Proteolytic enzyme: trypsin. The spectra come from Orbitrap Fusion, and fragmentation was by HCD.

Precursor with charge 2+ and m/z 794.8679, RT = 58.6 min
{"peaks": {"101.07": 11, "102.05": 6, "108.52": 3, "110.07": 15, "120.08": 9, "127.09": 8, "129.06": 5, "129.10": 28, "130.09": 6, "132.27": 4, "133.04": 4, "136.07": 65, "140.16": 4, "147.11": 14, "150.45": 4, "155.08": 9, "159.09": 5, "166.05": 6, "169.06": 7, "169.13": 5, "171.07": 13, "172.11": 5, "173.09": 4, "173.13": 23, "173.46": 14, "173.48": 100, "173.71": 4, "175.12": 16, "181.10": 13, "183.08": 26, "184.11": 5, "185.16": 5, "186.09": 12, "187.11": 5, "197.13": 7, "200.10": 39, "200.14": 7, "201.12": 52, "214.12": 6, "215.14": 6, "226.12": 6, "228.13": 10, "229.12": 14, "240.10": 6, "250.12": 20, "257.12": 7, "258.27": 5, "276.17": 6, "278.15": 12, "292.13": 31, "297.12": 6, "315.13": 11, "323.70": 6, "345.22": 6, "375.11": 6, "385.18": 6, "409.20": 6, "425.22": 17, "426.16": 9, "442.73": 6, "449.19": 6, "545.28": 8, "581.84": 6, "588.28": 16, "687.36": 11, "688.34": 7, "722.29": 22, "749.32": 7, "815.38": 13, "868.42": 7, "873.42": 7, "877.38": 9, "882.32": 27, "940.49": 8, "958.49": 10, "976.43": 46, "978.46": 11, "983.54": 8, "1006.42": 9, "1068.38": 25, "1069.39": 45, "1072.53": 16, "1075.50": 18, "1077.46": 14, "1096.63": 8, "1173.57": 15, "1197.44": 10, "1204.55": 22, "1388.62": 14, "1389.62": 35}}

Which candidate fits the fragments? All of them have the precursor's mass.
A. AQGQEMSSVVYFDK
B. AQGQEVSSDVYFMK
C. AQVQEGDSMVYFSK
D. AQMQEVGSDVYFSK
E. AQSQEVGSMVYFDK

B. Matching the b and y ions to the spectrum gives 8 for A, 12 for B, 4 for C, 3 for D and 4 for E.

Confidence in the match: secure
Fragment annotation: immonium Y 136.07, y8 976.43, b2 200.10, y12 1389.62, y1-H2O 129.10, b2-NH3 183.08, y10 1204.55, y9 1075.50, y3 425.22, y4 588.28, y1 147.11, y2 278.15, y5 687.36, immonium Q 101.07, internal GQE 315.13, immonium F 120.08, b3 257.12, internal GQE-H2O 297.12, y1-NH3 130.09, b3-NH3 240.10, b4 385.18, immonium E 102.05, a2 172.11